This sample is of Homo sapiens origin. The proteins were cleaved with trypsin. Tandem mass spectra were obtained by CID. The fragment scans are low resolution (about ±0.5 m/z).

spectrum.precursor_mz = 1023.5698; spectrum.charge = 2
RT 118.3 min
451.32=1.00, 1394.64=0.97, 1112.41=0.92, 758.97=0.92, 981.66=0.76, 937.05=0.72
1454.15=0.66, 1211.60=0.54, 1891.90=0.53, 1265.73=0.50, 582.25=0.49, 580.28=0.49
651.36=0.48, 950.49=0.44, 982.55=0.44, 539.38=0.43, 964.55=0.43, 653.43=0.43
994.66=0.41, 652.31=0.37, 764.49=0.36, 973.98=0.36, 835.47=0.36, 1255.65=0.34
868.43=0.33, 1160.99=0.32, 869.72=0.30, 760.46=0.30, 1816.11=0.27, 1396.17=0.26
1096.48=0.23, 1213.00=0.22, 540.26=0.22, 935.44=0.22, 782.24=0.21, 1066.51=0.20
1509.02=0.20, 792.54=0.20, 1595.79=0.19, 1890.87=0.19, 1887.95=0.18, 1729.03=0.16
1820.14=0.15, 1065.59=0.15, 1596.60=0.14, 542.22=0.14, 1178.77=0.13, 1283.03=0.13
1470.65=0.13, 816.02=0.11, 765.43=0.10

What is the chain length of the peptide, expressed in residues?
Residue count: 13.

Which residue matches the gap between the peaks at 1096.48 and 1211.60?
gap=115.12; residue=aspartate (D); residue mass=115.03

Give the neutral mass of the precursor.
2045.125 Da [(m/z − 1.00728) × 2].

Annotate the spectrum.
451.32 is y1, 539.38 is b2, 580.28 is y2, 651.36 is y3, 764.49 is y4, 765.43 is y4 M+1, 835.47 is y5, 868.43 is b5, 950.49 is y6, 981.66 is b6, 982.55 is b6 M+1, 1065.59 is y7, 1096.48 is b7, 1178.77 is y8, 1211.60 is b8, 1265.73 is y9, 1394.64 is y10, 1595.79 is b12, 1596.60 is b12 M+1

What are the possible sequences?
[+304.2071]-SFLESIDDALAEK[+304.2071] (0.99)

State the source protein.
TGF-beta-activated kinase 1 and MAP3K7-binding protein 1 (TAB1, Q15750), residues 116 to 128.